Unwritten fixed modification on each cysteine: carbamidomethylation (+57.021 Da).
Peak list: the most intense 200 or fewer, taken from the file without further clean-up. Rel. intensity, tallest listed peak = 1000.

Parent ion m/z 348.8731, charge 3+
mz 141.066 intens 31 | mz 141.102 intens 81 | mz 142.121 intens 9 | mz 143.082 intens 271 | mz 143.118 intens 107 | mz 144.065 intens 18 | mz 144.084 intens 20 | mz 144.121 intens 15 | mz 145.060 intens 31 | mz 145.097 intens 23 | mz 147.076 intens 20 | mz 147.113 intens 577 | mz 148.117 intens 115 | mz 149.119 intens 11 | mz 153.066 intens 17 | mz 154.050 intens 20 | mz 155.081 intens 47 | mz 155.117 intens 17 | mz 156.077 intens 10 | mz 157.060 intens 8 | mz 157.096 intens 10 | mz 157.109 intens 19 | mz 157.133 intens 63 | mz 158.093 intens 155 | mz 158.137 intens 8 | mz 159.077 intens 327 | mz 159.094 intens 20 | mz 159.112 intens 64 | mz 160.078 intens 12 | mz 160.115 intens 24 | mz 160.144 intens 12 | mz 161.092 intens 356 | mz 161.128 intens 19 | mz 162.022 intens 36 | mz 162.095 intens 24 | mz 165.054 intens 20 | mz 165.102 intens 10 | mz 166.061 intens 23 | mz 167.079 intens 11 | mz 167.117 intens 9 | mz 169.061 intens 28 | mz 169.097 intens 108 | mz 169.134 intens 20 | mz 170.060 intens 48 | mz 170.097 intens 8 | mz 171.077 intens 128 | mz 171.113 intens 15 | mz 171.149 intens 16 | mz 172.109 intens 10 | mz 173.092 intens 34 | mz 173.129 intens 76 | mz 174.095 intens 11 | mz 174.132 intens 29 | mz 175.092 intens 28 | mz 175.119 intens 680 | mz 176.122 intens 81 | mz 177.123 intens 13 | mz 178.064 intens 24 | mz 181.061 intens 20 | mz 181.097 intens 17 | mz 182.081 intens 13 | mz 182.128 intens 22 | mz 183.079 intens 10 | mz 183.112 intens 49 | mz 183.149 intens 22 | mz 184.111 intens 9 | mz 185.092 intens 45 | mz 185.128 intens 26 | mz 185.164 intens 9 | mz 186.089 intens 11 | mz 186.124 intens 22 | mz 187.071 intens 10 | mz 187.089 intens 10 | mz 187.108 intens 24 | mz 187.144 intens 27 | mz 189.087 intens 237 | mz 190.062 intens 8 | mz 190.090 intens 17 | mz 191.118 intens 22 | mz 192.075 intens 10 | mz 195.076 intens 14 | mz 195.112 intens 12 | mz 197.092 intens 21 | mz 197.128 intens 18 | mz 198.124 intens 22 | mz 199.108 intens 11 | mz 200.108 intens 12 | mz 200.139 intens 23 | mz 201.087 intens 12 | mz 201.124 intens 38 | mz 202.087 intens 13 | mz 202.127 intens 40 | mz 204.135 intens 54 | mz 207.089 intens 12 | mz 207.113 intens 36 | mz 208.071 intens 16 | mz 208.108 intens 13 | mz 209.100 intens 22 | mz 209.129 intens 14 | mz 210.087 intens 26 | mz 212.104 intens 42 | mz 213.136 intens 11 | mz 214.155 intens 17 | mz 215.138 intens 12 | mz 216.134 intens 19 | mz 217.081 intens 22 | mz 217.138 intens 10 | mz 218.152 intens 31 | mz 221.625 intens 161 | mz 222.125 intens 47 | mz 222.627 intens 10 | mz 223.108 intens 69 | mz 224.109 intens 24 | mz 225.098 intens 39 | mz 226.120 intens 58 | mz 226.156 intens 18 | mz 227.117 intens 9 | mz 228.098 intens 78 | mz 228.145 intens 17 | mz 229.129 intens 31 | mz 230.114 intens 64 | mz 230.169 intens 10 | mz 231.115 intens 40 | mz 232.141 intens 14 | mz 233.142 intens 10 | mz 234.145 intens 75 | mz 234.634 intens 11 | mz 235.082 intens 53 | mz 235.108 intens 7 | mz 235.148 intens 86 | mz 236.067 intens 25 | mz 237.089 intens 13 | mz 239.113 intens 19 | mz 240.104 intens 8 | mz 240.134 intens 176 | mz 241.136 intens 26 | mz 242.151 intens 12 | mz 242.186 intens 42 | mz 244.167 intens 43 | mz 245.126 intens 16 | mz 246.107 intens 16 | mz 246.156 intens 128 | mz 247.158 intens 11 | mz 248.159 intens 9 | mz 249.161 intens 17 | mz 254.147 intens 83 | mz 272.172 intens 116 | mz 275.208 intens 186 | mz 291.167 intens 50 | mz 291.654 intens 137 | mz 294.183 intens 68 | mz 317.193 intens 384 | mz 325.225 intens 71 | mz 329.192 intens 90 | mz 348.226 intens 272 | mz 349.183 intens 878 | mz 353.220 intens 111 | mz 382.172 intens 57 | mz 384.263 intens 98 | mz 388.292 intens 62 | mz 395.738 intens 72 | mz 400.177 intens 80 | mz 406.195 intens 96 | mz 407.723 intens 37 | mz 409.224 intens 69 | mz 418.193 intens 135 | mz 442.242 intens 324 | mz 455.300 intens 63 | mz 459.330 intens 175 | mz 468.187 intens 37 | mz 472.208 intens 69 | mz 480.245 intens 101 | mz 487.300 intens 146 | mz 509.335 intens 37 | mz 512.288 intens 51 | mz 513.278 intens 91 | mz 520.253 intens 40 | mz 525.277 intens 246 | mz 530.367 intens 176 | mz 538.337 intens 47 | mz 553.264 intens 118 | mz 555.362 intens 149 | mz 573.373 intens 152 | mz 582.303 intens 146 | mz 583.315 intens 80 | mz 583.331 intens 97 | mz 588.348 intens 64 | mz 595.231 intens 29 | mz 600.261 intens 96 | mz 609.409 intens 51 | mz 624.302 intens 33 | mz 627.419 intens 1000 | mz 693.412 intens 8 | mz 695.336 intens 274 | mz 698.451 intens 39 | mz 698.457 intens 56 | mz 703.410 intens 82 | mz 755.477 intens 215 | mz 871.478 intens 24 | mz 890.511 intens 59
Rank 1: TSTGAPAAIKK
Certainty: secure
Molecular formula: C45H81N13O15
Mass error: -0.0 ppm
Explained intensity: 29%
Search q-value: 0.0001
Protein match: Macrophage-capping protein (CAPG, P40121)
Neutral mass: 1043.597 Da
Order not fixed by the main ion series: T1-S2
Fragment ions: 627.42 y6, 147.11 y1, 161.09 a2, 189.09 b2, 755.48 y8, 275.21 y2, 530.37 y5, 240.13 internal APA, 459.33 y4, 418.19 b5, 171.08 b2-18, 148.12 y1+i, 353.22 internal PAAI, 384.26 internal AAIK, 228.10 internal STG-18, 230.11 internal TGA, 388.29 y3, 226.12 internal GAP, 698.46 y7, 212.10 internal TGA-18, 241.14 internal APA+i, 162.10 a2+i, 190.09 b2+i, 246.11 internal STG, 149.12 y1+2i, 230.17 y4(2+)

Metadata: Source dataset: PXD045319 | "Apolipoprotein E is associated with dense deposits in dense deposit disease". The sample originates from Homo sapiens. Recorded for this sample: material: laser-microdissected glomeruli (FFPE kidney biopsy); clinical group: dense deposit disease. Digested with trypsin.